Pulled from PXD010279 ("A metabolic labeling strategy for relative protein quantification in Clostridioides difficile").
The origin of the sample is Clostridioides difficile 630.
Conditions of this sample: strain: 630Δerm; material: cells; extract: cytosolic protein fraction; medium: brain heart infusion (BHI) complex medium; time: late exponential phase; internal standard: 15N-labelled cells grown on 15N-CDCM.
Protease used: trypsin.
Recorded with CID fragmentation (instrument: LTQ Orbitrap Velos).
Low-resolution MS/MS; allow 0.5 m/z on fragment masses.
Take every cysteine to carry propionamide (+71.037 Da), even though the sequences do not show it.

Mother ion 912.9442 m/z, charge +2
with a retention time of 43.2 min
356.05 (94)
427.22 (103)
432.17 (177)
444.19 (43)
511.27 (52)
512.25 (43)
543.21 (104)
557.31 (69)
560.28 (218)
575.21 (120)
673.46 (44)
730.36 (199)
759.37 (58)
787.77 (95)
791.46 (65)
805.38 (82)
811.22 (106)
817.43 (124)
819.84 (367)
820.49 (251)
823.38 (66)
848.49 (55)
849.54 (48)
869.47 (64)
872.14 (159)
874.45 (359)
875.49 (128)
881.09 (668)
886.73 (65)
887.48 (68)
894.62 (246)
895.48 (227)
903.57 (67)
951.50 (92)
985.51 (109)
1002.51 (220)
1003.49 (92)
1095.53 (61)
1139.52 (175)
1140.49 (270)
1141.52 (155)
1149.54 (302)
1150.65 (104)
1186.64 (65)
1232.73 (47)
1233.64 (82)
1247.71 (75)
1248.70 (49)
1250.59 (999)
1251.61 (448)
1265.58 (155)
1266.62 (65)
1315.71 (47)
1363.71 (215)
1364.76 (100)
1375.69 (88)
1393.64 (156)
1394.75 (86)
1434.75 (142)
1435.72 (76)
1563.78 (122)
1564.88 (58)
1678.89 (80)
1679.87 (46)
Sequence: SVGM(+15.99)AITM(+15.99)QGSGIQGLDK 0.99
Modified residues: oxidation on M4 and oxidation on M8
Elemental formula: C74H129N21O28S2
Bonds covered: 16 of 17
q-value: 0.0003
Matched peaks: y4 432.17 | b5-H2O 444.19 | y5-NH3 543.21 | b6-H2O 557.31 | y5 560.28 | b6 575.21 | y6 673.46 | y7 730.36 | y15++ 791.46 | b8-H2O 805.38 | y8 817.43 | y16++ 819.84 | b8 823.38 | y17++ 869.47 | y9 874.45 | y9 isotope 875.49 | b9 951.50 | y10-NH3 985.51 | y10 1002.51 | y10 isotope 1003.49 | b11 1095.53 | y11 1149.54 | y11 isotope 1150.65 | y12-NH3 1233.64 | b13-H2O 1247.71 | y12 1250.59 | y12 isotope 1251.61 | b13 1265.58 | b13 isotope 1266.62 | y13 1363.71 | y13 isotope 1364.76 | b14-H2O 1375.69 | b14 1393.64 | b14 isotope 1394.75 | y14 1434.75 | y14 isotope 1435.72 | b16 1563.78 | b16 isotope 1564.88 | b17 1678.89 | b17 isotope 1679.87